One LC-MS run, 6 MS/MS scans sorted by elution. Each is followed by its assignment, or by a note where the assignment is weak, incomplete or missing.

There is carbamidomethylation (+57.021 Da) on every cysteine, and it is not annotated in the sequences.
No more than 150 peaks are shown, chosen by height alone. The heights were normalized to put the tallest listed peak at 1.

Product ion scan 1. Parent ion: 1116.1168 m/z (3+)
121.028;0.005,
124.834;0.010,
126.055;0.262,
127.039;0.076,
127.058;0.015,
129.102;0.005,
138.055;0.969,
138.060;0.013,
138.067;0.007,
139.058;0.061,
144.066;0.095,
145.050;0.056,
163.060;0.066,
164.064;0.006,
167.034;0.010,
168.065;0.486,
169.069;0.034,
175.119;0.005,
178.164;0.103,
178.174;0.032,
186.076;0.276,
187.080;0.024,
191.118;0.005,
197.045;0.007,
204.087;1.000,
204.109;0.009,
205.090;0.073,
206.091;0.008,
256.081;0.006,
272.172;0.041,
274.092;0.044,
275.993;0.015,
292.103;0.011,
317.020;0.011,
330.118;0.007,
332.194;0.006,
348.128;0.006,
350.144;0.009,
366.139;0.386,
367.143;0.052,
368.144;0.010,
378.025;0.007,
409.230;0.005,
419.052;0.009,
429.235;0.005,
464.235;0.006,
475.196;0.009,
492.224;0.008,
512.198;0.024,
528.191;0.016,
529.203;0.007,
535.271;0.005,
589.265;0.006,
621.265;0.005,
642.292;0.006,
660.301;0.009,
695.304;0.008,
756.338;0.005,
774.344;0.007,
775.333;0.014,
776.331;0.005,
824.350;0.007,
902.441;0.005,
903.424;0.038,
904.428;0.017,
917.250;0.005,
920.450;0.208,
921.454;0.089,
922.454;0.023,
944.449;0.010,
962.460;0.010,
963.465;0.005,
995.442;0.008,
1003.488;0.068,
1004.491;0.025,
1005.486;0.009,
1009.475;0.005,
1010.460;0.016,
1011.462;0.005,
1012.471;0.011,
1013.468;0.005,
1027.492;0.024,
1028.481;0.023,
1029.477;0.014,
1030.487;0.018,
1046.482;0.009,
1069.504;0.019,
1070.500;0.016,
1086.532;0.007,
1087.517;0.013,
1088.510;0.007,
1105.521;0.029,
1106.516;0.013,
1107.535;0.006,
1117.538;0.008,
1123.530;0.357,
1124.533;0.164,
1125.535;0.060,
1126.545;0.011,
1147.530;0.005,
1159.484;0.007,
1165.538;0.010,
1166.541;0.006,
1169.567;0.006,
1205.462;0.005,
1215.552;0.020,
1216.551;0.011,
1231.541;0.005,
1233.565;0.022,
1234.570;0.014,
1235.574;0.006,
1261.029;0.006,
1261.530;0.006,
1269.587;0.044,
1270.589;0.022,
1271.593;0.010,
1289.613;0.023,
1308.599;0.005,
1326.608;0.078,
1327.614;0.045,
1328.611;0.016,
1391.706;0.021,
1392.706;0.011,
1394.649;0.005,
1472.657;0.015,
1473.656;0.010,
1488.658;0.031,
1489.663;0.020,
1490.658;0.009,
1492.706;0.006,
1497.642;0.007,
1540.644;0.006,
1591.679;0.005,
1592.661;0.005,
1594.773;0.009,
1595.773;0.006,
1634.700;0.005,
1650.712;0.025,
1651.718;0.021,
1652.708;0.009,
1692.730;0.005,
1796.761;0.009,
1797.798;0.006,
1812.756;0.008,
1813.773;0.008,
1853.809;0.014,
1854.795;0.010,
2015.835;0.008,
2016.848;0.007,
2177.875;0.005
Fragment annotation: no ion series assigned
Best hit: no confident match

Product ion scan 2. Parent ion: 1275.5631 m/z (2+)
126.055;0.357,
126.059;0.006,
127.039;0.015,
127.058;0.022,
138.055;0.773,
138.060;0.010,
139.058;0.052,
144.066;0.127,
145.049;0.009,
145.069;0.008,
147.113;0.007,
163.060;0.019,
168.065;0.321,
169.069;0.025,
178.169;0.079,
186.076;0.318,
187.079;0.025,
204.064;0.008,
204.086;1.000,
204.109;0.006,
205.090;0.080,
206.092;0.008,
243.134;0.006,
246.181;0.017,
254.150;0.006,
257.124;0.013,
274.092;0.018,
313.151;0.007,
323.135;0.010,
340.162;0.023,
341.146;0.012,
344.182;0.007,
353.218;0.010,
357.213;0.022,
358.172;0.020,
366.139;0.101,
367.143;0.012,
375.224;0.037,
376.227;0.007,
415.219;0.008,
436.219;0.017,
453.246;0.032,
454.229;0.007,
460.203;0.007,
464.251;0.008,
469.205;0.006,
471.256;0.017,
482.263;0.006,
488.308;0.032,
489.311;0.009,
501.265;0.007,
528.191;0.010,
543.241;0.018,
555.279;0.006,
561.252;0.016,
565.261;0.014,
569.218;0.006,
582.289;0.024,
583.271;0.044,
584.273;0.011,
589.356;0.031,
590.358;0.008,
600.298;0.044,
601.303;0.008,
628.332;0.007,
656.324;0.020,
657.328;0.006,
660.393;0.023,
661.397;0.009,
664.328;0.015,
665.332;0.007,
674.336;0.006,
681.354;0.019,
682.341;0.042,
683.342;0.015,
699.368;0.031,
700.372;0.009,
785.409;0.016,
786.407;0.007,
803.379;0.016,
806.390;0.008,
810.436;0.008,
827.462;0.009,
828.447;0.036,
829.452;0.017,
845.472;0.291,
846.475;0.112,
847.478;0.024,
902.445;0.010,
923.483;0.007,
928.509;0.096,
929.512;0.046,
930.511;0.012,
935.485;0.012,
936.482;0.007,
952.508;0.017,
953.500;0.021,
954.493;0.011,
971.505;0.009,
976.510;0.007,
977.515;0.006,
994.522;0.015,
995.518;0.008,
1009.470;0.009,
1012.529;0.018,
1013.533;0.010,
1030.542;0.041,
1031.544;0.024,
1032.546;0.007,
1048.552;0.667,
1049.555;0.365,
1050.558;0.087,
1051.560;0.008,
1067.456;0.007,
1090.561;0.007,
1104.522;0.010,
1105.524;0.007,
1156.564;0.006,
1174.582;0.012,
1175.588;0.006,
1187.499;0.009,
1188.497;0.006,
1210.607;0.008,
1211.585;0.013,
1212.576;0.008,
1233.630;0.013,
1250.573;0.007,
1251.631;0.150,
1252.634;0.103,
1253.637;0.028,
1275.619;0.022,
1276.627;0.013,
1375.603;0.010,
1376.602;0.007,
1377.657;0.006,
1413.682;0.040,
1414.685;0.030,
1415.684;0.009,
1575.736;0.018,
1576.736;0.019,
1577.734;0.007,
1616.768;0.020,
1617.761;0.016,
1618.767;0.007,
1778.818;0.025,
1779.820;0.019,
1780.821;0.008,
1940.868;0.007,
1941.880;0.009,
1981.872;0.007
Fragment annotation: 246.181 is y2, 375.224 is y3, 488.308 is y4, 589.356 is y5, 660.393 is y6, 257.124 is b3, 358.172 is b4, 471.256 is b5, 600.298 is b6, 699.368 is b7, 357.213 is y3-H2O, 340.162 is b4-H2O, 341.146 is b4-NH3, 453.246 is b5-H2O, 582.289 is b6-H2O, 583.271 is b6-NH3, 681.354 is b7-H2O, 682.341 is b7-NH3, 138.055 is HexNAc fragment, 144.066 is HexNAc fragment, 168.065 is HexNAc-2H2O, 186.076 is HexNAc-H2O, 204.086 is HexNAc, 366.139 is HexHexNAc, 845.472 is Y0, 1048.552 is Y1, 1251.631 is Y2, 1413.682 is Y3, 1575.736 is Y4, 243.134 is int(IE), 344.182 is int(TIE), 415.219 is int(ATIE), 139.058 is HexNAc fragment isotope, 145.069 is HexNAc fragment isotope, 169.069 is HexNAc-2H2O isotope, 187.079 is HexNAc-H2O isotope, 205.090 is HexNAc isotope, 206.092 is HexNAc 2nd isotope, 367.143 is HexHexNAc isotope, 376.227 is y3 isotope, 489.311 is y4 isotope, 584.273 is b6-NH3 isotope, 590.358 is y5 isotope, 601.303 is b6 isotope, 661.397 is y6 isotope, 683.342 is b7-NH3 isotope, 700.372 is b7 isotope, 846.475 is Y0 isotope, 847.478 is Y0 2nd isotope, 1049.555 is Y1 isotope, 1050.558 is Y1 2nd isotope, 1051.560 is Y1 3rd isotope, 1252.634 is Y2 isotope, 1253.637 is Y2 2nd isotope, 1414.685 is Y3 isotope, 1415.684 is Y3 2nd isotope, 1576.736 is Y4 isotope, 1577.734 is Y4 2nd isotope
Best hit: AN(+1704.63)ATIEVK
Confidence in the match: 90%
Explained intensity: 77%

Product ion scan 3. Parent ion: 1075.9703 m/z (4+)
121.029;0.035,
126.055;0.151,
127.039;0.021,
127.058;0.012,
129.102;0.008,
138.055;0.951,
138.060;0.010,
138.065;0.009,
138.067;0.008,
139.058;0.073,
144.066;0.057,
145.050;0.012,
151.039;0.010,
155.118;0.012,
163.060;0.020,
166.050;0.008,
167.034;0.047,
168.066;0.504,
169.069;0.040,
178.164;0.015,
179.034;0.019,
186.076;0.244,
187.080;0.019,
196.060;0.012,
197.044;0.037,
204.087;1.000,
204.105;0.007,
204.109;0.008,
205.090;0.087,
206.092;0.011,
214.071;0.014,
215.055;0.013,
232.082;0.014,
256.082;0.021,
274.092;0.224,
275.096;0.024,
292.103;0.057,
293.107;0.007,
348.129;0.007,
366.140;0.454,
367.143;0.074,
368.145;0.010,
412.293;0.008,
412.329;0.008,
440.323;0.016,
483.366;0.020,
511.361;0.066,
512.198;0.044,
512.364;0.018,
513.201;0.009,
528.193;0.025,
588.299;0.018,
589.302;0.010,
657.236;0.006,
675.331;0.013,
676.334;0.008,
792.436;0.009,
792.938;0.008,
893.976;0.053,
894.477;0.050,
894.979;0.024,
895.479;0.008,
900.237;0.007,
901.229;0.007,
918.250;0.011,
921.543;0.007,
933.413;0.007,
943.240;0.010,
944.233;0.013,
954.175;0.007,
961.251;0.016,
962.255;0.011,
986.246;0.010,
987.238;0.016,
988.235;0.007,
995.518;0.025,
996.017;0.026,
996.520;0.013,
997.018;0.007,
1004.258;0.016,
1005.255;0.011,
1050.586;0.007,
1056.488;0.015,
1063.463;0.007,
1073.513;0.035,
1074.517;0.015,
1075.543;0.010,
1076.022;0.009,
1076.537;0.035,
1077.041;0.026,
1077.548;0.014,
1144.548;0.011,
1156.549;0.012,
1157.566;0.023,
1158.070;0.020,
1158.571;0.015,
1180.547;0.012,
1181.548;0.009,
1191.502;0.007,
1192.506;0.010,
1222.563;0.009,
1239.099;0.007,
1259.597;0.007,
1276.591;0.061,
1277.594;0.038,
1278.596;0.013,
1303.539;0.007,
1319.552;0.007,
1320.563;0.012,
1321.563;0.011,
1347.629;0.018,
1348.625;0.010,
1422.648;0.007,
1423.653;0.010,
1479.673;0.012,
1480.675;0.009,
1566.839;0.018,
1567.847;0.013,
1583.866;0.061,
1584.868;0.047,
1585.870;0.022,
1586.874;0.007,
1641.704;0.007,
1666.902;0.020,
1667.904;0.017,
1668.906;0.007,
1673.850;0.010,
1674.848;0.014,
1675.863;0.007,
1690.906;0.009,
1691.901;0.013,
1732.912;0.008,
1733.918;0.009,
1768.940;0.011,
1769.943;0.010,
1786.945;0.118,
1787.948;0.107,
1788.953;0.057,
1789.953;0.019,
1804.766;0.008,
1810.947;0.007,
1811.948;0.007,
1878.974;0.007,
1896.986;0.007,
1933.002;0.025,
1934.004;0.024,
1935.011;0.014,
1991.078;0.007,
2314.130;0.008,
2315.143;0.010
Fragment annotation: no ion series assigned
Best hit: unidentified

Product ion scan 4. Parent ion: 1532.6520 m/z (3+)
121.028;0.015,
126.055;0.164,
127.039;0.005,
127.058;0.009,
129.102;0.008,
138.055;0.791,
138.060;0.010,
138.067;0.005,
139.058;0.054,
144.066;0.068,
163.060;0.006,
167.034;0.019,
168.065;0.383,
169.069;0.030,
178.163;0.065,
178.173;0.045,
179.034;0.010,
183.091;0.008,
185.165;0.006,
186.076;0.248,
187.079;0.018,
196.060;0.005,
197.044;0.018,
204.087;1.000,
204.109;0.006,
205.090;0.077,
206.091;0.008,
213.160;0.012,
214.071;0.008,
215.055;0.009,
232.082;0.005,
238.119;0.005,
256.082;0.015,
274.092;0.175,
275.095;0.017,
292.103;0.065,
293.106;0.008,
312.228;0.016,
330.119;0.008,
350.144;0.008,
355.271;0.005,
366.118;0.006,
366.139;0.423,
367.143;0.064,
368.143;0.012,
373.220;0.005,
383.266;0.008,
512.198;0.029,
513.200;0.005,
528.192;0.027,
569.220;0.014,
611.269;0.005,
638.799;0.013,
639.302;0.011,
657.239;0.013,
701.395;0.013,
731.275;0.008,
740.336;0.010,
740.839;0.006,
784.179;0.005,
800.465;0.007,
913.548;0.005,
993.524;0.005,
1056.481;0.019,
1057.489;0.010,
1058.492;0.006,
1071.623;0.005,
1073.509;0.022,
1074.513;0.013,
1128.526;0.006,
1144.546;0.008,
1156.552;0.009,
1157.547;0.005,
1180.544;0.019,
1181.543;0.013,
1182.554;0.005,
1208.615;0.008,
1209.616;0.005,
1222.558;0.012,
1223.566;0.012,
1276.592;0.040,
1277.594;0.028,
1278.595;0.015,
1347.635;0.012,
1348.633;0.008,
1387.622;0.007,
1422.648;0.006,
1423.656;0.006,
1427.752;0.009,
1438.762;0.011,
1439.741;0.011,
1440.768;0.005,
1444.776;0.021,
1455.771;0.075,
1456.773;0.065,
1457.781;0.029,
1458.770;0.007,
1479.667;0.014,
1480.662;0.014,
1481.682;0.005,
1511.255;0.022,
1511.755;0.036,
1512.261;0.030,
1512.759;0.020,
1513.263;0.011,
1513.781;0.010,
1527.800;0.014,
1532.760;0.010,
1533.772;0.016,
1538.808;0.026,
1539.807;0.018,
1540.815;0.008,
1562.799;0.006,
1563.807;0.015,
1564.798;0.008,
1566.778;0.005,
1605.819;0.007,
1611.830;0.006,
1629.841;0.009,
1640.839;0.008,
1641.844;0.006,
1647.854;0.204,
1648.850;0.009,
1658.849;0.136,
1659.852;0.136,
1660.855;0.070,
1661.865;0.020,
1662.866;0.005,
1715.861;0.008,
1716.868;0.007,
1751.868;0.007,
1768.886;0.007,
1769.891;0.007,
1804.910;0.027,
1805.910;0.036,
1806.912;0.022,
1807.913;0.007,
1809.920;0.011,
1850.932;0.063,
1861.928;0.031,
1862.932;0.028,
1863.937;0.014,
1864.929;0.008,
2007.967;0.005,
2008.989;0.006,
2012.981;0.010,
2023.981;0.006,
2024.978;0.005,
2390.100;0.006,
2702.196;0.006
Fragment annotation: 1073.509 is y10, 213.160 is b2, 312.228 is b3, 129.102 is y1-H2O, 1056.481 is y10-NH3, 138.055 is HexNAc fragment, 144.066 is HexNAc fragment, 168.065 is HexNAc-2H2O, 186.076 is HexNAc-H2O, 204.087 is HexNAc, 274.092 is NeuAc-H2O, 292.103 is NeuAc, 366.139 is HexHexNAc, 512.198 is HexHexNAcFuc, 528.192 is Hex2HexNAc, 657.239 is HexHexNAcNeuAc, 1455.771 is Y0, 1658.849 is Y1, 1804.910 is Y1+Fuc, 1861.928 is Y2, 611.269 is int(PPSEEA), 139.058 is HexNAc fragment isotope, 169.069 is HexNAc-2H2O isotope, 187.079 is HexNAc-H2O isotope, 205.090 is HexNAc isotope, 206.091 is HexNAc 2nd isotope, 275.095 is NeuAc-H2O isotope, 293.106 is NeuAc isotope, 367.143 is HexHexNAc isotope, 368.143 is HexHexNAc 2nd isotope, 513.200 is HexHexNAcFuc isotope, 1057.489 is y10-NH3 isotope, 1058.492 is y10-NH3 2nd isotope, 1074.513 is y10 isotope, 1456.773 is Y0 isotope, 1457.781 is Y0 2nd isotope, 1659.852 is Y1 isotope, 1660.855 is Y1 2nd isotope, 1661.865 is Y1 3rd isotope, 1805.910 is Y1+Fuc isotope, 1806.912 is Y1+Fuc 2nd isotope, 1807.913 is Y1+Fuc 3rd isotope, 1862.932 is Y2 isotope, 1863.937 is Y2 2nd isotope, 1864.929 is Y2 3rd isotope
Best hit: VLVAPPSEEANTTK plus an N-glycan near 3139 Da; its composition is open, taking the precursor as the M+1 isotope peak
Confidence in the match: 90%

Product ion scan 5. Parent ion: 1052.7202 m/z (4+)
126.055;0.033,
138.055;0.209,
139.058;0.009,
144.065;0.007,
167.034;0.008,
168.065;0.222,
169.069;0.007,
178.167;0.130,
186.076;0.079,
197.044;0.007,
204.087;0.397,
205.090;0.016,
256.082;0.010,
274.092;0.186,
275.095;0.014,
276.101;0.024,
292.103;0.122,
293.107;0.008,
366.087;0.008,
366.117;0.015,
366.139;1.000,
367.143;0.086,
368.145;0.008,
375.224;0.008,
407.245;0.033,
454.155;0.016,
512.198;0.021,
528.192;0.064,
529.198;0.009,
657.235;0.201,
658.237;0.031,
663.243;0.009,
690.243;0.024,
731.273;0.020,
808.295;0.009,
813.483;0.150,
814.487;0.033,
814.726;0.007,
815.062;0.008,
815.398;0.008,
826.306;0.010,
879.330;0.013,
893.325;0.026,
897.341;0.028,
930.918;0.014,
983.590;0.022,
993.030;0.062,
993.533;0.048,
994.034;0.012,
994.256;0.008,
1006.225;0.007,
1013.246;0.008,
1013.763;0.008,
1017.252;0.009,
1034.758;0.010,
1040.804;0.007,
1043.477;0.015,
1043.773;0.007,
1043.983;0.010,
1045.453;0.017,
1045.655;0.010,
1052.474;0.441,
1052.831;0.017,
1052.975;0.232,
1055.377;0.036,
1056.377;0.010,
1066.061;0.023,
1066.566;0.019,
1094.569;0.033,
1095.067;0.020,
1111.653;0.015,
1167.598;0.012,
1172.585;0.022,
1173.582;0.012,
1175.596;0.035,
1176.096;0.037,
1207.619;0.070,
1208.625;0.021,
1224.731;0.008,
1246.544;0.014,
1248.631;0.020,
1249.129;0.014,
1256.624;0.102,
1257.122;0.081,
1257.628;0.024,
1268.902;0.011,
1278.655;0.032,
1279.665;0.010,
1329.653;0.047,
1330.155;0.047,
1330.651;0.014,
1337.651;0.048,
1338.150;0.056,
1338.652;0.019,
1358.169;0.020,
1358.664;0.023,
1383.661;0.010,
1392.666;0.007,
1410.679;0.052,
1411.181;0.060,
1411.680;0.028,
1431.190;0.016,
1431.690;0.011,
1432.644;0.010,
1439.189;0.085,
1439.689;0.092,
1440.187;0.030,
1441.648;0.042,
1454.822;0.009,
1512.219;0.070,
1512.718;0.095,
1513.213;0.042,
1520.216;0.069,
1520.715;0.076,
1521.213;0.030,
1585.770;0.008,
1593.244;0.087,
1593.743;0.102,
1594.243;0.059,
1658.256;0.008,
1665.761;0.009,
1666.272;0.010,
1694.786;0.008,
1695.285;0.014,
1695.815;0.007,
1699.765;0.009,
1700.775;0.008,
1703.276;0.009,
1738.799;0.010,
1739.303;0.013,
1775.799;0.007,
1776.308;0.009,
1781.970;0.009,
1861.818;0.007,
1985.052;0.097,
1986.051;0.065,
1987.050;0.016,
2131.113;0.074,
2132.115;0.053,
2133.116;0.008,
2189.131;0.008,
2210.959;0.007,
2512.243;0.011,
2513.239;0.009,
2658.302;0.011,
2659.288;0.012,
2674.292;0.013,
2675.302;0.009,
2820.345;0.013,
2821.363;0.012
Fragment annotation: no ion series assigned
Best hit: unassigned

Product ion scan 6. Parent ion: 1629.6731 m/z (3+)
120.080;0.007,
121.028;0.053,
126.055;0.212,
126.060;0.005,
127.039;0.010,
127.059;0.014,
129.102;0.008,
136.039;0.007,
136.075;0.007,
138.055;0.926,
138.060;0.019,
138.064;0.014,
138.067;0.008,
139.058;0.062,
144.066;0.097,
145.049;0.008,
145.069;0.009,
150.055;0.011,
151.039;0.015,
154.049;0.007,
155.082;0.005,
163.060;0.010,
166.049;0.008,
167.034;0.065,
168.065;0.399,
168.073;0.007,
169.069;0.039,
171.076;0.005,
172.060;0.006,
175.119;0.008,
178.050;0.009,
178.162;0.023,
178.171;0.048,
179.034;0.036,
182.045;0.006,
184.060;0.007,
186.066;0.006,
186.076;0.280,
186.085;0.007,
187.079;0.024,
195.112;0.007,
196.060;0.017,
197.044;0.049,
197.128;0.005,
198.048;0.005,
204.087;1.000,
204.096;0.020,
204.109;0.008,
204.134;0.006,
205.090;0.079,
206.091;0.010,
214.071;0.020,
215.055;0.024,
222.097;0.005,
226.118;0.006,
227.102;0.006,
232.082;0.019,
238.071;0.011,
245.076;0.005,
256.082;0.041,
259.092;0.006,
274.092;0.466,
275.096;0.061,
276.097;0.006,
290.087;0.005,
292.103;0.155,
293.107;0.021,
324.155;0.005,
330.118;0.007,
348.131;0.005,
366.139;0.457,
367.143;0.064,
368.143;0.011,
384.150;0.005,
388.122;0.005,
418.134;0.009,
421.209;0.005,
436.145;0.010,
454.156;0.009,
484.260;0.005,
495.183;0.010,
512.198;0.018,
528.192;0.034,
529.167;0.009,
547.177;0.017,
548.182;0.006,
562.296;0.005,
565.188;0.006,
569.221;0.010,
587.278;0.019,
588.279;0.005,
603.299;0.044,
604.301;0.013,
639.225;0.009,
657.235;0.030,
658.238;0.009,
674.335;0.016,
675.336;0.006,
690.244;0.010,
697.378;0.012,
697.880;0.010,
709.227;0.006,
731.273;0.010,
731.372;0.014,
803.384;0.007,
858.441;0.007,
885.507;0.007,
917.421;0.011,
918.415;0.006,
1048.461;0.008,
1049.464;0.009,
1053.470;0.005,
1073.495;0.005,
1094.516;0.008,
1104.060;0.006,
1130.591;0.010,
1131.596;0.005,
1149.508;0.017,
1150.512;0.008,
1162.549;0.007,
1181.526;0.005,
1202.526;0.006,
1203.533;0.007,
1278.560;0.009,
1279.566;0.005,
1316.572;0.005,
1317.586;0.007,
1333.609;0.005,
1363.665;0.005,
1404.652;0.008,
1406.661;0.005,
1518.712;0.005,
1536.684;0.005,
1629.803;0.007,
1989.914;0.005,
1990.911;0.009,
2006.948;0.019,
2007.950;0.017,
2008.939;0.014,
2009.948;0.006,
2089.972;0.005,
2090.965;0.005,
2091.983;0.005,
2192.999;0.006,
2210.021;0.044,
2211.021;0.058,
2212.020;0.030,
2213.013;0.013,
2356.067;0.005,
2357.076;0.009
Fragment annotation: 603.299 is y5, 674.335 is y6, 917.421 is y8, 1149.508 is y10, 129.102 is y1-H2O, 138.055 is HexNAc fragment, 144.066 is HexNAc fragment, 168.065 is HexNAc-2H2O, 186.076 is HexNAc-H2O, 204.087 is HexNAc, 366.139 is HexHexNAc, 528.192 is Hex2HexNAc, 2006.948 is Y0, 2210.021 is Y1, 227.102 is int(PE), 259.092 is int(EE), 145.069 is HexNAc fragment isotope, 169.069 is HexNAc-2H2O isotope, 187.079 is HexNAc-H2O isotope, 367.143 is HexHexNAc isotope, 368.143 is HexHexNAc 2nd isotope, 604.301 is y5 isotope, 675.336 is y6 isotope, 1150.512 is y10 isotope, 2007.950 is Y0 isotope, 2008.939 is Y0 2nd isotope, 2009.948 is Y0 3rd isotope, 2211.021 is Y1 isotope, 2212.020 is Y1 2nd isotope, 2213.013 is Y1 3rd isotope
Best hit: AVISMLNETMNEAPEETK plus an N-glycan near 2880 Da; its composition is open
Confidence in the match: 90%

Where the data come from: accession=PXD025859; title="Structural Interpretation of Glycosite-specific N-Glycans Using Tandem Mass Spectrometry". The study develops StrucGP, an algorithm for interpreting site-specific N-glycan structures on intact glycopeptides from tandem mass spectra. Intact glycopeptides from mouse brain, Drosophila cells and a mixture of four standard glycoproteins were analysed, using different combinations of desalting and enrichment columns and exoglycosidase digestions (sialidase, fucosidase, hexosaminidase, galactosidase) to validate the structure assignments. The sample: organism: Mus musculus; material: brain; treatment: untreated; extract: C18 desalting, MAX then HILIC glycopeptide enrichment. The sample was digested using trypsin. Instrument and fragmentation method: Orbitrap Fusion Lumos, HCD.